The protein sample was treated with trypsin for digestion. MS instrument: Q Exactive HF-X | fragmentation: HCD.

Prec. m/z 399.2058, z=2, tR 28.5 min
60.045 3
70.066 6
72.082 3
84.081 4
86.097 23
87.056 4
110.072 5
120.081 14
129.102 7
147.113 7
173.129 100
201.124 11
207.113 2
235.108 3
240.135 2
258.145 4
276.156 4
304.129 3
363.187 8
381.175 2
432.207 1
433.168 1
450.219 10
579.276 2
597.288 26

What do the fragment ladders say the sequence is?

The precursor at m/z 399.2058 with charge 2+ has a neutral mass of 796.397 Da.

y ions in order from the C-terminus, measured from water plus a proton (19.018):
y1 147.113: +128.095 = K
y2 276.156: +129.043 = E
y3 363.187: +87.031 = S
y4 450.219: +87.032 = S
y5 597.288: +147.069 = F
Subtracting the last y ion from MH+: 200.12 = a gap consistent with L/I + S, or T + V

Result: <200.12>FSSEK, incomplete where a mass is shown.

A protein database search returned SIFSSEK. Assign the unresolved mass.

- SI: calculated 200.116, observed 200.12
Peptide mass: 796.397 Da (calculated).

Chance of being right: 0.99
Peak annotations: 60.045 is a1, 84.081 is K-NH3 immonium, 86.097 is L/I immonium, 120.081 is F immonium, 129.102 is y1-H2O, 147.113 is y1, 173.129 is a2, 201.124 is b2, 207.113 is int FS-CO, 235.108 is int FS, 258.145 is y2-H2O, 276.156 is y2, 363.187 is y3, 432.207 is y4-H2O, 450.219 is y4, 579.276 is y5-H2O, 597.288 is y5